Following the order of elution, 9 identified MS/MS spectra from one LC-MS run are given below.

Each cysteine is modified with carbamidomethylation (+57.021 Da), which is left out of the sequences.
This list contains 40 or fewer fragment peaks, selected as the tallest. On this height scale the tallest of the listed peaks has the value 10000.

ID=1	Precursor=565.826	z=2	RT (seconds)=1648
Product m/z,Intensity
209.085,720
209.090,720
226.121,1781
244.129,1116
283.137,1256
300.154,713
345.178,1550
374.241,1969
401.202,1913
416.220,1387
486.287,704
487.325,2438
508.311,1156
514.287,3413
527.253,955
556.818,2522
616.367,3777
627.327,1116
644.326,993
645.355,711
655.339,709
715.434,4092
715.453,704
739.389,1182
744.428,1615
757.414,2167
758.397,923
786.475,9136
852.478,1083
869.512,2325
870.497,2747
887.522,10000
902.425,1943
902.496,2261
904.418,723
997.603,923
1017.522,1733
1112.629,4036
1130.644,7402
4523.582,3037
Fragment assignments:
y3 374.241
y4 487.325
y5 616.367
y6 715.434
y7 786.475
y8 887.522
y9^2+ 508.311
b2 244.129
b3 345.178
b4 416.220
b6 644.326
b7 757.414
b8 870.497
y8-H2O 869.512
y9-H2O 997.603
b2-H2O 226.121
b8-H2O 852.478
parent-H2O^2+ 556.818
parent 1130.644
AVE internal 300.154
TAVE internal 401.202
Possible peptides:
1. DKTAVELLNK	almost certain, 99%
Calculated monoisotopic mass: 1129.6343 Da
Residues whose order the peaks leave open: N9-K10

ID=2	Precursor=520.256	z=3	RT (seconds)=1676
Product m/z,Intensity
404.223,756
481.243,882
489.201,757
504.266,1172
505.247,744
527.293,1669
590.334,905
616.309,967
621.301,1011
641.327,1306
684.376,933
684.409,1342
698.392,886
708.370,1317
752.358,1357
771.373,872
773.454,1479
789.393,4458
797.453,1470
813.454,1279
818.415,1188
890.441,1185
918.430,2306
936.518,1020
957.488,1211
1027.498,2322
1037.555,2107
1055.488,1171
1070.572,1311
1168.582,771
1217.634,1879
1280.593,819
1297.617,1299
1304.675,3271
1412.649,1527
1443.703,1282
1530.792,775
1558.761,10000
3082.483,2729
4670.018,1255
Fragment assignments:
y4 504.266
y5 641.327
b4 527.293
b6 789.393
b7 918.430
b8 1055.488
b9 1168.582
b10 1297.617
b11 1412.649
y6-H2O 752.358
b6-H2O 771.373
b10-NH3 1280.593
a7 890.441
a8 1027.498
Possible peptides:
1. QRELFDEHIEDK	almost certain, 99%
Calculated monoisotopic mass: 1557.7423 Da
Residues whose order the peaks leave open: Q1-L4, F5-D6
Another precursor seems to contribute: KVEPPFVPK/2 at m/z 520.81, with y6 684.409, b6 698.392, b7 797.453, y7 813.454

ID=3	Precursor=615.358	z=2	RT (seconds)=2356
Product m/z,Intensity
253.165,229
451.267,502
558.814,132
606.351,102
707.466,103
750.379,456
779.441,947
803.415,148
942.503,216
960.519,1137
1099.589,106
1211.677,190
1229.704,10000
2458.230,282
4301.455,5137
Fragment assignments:
y3 451.267
y6 750.379
y8 960.519
y9^2+ 558.814
b7 779.441
b8 942.503
y9-NH3 1099.589
b2-NH3 253.165
parent-H2O^2+ 606.351
parent 1229.704
Possible peptides:
1. IRPLPSDYIR	almost certain, 99%
Calculated monoisotopic mass: 1228.6928 Da
Residues whose order the peaks leave open: P3-L4, P5-D7, I9-R10

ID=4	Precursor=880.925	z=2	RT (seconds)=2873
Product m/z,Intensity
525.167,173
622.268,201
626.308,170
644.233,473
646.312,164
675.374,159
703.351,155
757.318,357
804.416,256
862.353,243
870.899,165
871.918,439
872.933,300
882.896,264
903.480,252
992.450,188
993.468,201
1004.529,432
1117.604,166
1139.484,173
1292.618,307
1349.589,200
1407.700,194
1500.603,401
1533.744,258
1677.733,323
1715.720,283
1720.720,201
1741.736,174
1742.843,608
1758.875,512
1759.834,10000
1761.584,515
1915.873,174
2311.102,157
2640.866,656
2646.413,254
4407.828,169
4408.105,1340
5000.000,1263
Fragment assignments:
y6 675.374
y7 804.416
y8 903.480
y9 1004.529
y10 1117.604
b5 644.233
b6 757.318
parent-H2O^2+ 871.918
Possible peptides:
1. [-17.0265]-QKCEDITVELEASQK	highly likely, 90%
Calculated monoisotopic mass: 1759.8298 Da
Residues whose order the peaks leave open: Q1-D5, L10-K15

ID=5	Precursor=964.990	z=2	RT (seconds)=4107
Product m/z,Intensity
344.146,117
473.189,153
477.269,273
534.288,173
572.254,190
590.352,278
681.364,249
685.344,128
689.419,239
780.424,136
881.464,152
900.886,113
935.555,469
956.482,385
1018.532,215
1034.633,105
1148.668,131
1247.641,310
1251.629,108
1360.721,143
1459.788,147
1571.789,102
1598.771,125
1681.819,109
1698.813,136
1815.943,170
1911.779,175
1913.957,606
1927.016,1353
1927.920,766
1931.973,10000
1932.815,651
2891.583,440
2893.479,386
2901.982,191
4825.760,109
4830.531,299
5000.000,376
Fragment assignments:
y4 477.269
y5 590.352
y6 689.419
y8 935.555
y9 1034.633
y10 1148.668
parent-NH3^2+ 956.482
Possible peptides:
1. SAYEDNTNVFVVITTQK	highly likely, 90%
Calculated monoisotopic mass: 1927.9527 Da
Residues whose order the peaks leave open: S1-T7, F10-V11, T14-K17

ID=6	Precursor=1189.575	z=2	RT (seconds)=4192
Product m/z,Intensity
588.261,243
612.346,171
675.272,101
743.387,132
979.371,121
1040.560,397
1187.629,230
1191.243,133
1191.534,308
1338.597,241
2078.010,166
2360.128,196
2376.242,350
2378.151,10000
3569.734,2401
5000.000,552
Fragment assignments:
y6 612.346
y7 743.387
y10 1040.560
y11 1187.629
y20 2078.010
b6 588.261
b10 979.371
b12 1191.534
b13 1338.597
parent 2378.151
Possible peptides:
1. TAQSAEGCSSLVFPSLMGSLHAK	highly likely, 90%
Calculated monoisotopic mass: 2377.1406 Da
Residues whose order the peaks leave open: T1-Q3, S4-E6, G7-S10, L11-V12, P14-L16, G18-K23

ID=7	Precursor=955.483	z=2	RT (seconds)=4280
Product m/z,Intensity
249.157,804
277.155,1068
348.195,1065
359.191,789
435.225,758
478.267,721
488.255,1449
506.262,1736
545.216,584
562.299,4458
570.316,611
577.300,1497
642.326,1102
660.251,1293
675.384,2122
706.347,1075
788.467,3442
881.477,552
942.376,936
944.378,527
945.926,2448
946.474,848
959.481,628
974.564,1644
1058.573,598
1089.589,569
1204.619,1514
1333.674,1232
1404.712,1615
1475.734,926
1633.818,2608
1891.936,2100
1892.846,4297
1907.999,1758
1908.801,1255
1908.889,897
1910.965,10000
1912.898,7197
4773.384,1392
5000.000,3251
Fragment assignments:
y4 562.299
y5 675.384
y6 788.467
y8 974.564
y9 1089.589
y10 1204.619
y11 1333.674
y12 1404.712
y13 1475.734
y15 1633.818
b2 277.155
b3 348.195
b4 435.225
b5 506.262
b6 577.300
b7 706.347
y3-NH3 359.191
b5-H2O 488.255
a2 249.157
a5 478.267
parent-H2O^2+ 946.474
Possible peptides:
1. YLASAAEDDSVLLWQTK	almost certain, 99%
Calculated monoisotopic mass: 1908.9469 Da
Residues whose order the peaks leave open: Y1-L2, S10-V11, W14-K17

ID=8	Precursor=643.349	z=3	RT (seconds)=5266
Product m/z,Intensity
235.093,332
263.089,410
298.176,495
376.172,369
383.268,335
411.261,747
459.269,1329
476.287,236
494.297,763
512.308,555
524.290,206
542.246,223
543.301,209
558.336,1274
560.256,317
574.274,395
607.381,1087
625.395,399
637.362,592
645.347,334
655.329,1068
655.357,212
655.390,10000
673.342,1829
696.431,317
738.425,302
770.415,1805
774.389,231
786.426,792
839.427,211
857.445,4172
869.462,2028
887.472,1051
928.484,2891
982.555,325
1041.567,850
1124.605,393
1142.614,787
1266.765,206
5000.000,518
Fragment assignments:
y4 459.269
y5 558.336
y6 655.390
y7 770.415
y8 857.445
y9 928.484
y10 1041.567
y11 1142.614
b2 263.089
b3 376.172
b5 574.274
b6 673.342
b7 786.426
b8 887.472
y11-H2O 1124.605
b6-H2O 655.329
b8-H2O 869.462
b9-H2O 982.555
a2 235.093
a6 645.347
PTV internal 298.176
LPTV internal 411.261
PTVIT internal 512.308
PTVITL internal 625.395
Possible peptides:
1. MMLPTVITLASDPVANVR	almost certain, 99%
Calculated monoisotopic mass: 1927.0271 Da
Residues whose order the peaks leave open: P4-T5, A15-R18

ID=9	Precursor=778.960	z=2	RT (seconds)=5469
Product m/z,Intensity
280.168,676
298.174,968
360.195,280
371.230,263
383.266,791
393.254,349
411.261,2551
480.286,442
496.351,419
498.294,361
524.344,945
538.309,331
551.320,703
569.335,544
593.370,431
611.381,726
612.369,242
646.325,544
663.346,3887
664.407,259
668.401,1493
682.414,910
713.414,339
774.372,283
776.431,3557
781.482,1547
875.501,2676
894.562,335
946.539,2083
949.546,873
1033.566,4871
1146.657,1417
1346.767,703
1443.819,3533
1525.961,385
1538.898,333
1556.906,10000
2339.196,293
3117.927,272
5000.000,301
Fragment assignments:
y5 663.346
y6 776.431
y7 875.501
y8 946.539
y9 1033.566
y10 1146.657
y12 1346.767
y13 1443.819
b3 298.174
b4 411.261
b5 524.344
b6 611.381
b7 682.414
b8 781.482
b9 894.562
y5-NH3 646.325
y13-H2O^2+ 713.414
b3-H2O 280.168
b4-H2O 393.254
b6-H2O 593.370
b7-H2O 664.407
a4 383.266
a5 496.351
parent 1556.906
PYV internal 360.195
LSAV internal 371.230
PSILS internal 498.294
Possible peptides:
1. IPSILSAVIPYVER	almost certain, 99%
Calculated monoisotopic mass: 1555.8974 Da
Residues whose order the peaks leave open: P10-R14

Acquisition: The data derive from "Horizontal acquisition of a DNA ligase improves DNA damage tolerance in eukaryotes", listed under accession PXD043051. Sample species: Adineta vaga. Proteins were digested with trypsin. The instrument was timsTOF Pro.